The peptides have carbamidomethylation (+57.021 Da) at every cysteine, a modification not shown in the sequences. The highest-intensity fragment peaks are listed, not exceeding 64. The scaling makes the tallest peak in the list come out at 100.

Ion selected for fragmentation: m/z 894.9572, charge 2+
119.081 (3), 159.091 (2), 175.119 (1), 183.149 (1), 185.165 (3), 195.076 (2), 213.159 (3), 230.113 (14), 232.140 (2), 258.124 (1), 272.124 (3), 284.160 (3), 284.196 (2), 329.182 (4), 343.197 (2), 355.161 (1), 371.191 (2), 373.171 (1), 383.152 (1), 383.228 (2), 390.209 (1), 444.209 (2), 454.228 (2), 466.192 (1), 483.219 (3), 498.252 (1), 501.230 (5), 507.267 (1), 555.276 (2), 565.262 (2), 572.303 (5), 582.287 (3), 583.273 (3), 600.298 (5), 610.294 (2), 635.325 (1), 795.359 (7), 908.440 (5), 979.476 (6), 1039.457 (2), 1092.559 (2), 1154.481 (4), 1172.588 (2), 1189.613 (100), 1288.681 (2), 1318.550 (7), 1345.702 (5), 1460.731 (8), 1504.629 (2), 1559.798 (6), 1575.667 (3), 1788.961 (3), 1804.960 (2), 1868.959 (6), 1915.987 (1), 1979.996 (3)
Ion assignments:
175.119  y1
232.140  y2
507.267  y4
635.325  y5
795.359  y6
908.440  y7
979.476  y8
1092.559  y9
1189.613  y10
1288.681  y11
1345.702  y12
1460.731  y13
1559.798  y14
230.113  b2
329.182  b3
444.209  b4
501.230  b5
600.298  b6
1172.588  y10-NH3
483.219  b5-H2O
582.287  b6-H2O
583.273  b6-NH3
572.303  a6
272.124  internal-VDG
371.191  internal-VDGV
Best candidate: TQVDGVPLALCQFQGR
How sure: 0.99
Not ruled out: none
Mods: only the fixed ones
Calculated mass: 1787.8989 Da
Explained intensity: 73%
Backbone bonds with an ion: 13 of 15
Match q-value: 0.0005
Observed mass: 1787.900 Da

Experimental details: Taxon: Nicotiana benthamiana. The sample: material: leaf nuclear fractions and isolated Cajal bodies; extract: fluorescence-activated sorted nuclei and particles, crosslink reversed; method: label-free, Orbitrap Exploris 480, top20 HCD; pooled peak list. Peptides were produced with trypsin as the protease. Multiply charged fragments may be listed at their singly charged m/z, since the data were charge-deconvoluted.